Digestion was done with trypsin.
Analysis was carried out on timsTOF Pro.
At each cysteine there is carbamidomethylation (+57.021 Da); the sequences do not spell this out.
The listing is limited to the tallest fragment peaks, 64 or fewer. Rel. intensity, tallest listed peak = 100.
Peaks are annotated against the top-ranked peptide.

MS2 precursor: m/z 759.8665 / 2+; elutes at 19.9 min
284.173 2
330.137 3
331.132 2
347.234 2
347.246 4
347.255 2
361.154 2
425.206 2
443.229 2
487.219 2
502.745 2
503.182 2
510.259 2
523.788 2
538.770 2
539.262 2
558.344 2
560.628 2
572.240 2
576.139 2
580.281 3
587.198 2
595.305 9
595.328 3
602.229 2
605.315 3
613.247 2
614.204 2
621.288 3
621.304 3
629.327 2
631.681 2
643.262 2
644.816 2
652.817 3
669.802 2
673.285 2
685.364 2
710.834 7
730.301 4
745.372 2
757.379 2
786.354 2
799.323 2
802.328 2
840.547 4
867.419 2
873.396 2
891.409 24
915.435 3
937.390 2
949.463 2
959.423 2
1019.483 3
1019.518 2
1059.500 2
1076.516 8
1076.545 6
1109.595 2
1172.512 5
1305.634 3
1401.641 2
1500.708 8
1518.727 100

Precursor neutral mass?
1517.718 Da, i.e. (m/z − 1.00728) × 2.

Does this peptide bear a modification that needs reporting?
None to report.

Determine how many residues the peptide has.
14 amino acid residues.

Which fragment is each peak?
| m/z | ion |
|---|---|
| 1518.727 | precursor |
| 891.409 | y8 |
| 595.305 | y11++ |
| 1076.516 | y10 |
| 1172.512 | b11 |
| 605.315 | y5 |
| 652.817 | y12++ |
| 1019.483 | y9 |
| 510.259 | y9++ |
| 873.396 | y8-H2O |
| 1401.641 | y13-H2O |
| 347.234 | y3 |
| 538.770 | y10++ |
| 425.206 | b4-H2O |
| 685.364 | b7 |
| 1059.500 | y10-NH3 |

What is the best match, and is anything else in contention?
* VDDLGKGDNEESLK: 99%

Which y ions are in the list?
y3, y5, y8, y9, y10, y11 and y12.

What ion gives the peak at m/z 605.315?
The peak at m/z 605.315 is assigned to y5, which represents the last 5 residues (EESLK), charge 1+.

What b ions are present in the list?
b7 and b11.

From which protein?
Superoxide dismutase [Cu-Zn] (SOD1, A0A673YRV1, Salmo trutta), residues 124 to 137.